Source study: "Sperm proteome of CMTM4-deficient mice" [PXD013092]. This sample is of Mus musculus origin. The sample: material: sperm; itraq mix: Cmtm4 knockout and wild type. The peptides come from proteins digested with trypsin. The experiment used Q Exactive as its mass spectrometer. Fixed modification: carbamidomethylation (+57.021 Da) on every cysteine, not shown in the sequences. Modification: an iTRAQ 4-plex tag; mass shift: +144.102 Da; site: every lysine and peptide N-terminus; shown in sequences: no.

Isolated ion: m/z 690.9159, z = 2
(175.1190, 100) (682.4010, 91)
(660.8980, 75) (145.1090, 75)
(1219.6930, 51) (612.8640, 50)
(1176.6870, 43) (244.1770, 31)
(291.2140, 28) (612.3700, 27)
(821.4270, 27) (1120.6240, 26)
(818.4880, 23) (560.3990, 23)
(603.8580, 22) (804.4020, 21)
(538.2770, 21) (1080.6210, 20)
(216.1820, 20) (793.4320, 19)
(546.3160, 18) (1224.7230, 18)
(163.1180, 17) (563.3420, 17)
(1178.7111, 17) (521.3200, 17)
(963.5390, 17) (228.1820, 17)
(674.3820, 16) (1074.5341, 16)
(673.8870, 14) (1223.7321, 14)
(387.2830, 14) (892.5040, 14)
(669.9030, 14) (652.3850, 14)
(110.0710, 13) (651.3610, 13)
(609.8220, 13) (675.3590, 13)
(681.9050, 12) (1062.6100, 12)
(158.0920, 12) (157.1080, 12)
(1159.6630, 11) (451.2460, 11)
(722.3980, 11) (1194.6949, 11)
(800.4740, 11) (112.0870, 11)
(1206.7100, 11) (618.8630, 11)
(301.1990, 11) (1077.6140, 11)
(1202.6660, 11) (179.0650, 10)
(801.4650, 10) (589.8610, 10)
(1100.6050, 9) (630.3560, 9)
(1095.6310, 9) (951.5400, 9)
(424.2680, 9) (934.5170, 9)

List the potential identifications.
VYREELKR (secure)

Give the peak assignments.
imm R-NH3: 112.0870
cleaved tag: 145.1090
y1-H2O: 157.1080
y1-NH3: 158.0920
y1: 175.1190
a1: 216.1820
b1: 244.1770
b3-NH3: 546.3160
y3: 560.3990
b3: 563.3420
b7(2+): 603.8580
b4-NH3: 675.3590
precursor-H2O(2+): 681.9050
precursor-NH3(2+): 682.4010
a5: 793.4320
y5-H2O: 800.4740
y5-NH3: 801.4650
b5-NH3: 804.4020
y5: 818.4880
b5: 821.4270
b6: 934.5170
y7-NH3: 1120.6240
a7: 1178.7111
b7: 1206.7100